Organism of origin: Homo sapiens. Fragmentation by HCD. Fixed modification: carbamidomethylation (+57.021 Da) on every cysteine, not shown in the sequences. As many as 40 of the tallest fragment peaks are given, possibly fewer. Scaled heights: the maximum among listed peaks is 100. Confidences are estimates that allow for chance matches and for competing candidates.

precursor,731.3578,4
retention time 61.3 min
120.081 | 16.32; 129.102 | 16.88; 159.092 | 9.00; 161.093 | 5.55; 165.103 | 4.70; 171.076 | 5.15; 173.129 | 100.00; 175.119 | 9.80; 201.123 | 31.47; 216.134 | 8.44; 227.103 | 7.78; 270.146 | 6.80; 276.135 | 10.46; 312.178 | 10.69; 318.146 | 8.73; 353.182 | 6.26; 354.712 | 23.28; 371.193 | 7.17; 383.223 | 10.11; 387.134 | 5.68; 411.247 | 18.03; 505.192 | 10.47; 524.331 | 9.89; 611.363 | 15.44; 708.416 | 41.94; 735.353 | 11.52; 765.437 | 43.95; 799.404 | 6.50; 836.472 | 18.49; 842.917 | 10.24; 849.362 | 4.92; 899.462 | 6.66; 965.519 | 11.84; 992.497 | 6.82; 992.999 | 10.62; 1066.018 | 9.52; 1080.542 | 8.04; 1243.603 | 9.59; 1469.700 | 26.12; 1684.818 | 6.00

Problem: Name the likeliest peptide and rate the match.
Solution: SLSTFQQM(+15.99)WISKPEYDEAGPSIVHR
Assignment confidence: 0.99
Not ruled out: none

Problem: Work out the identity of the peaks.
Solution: y1 175.119, y2 312.178, y3 411.247, y4 524.331, y5 611.363, y6 708.416, y6 2+ 354.712, y7 765.437, y7 2+ 383.223, y8 836.472, y9 965.519, y10 1080.542, y11 1243.603, y13 1469.700, y13 2+ 735.353, y14 2+ 799.404, y15 1684.818, y15 2+ 842.917, y16 2+ 899.462, y17 2+ 992.497, y18 2+ 1066.018, b2 201.123, b3-H2O 270.146, b4-H2O 371.193, a2 173.129, internal-SK 216.134, internal-PE 227.103, internal-FQ 276.135, internal-PEYD 505.192, imm(F) 120.081, imm(W) 159.092, y17 2+ isotope 992.999

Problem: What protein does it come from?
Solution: Actin, gamma-enteric smooth muscle (ACTG2, P63267), residues 349 to 373.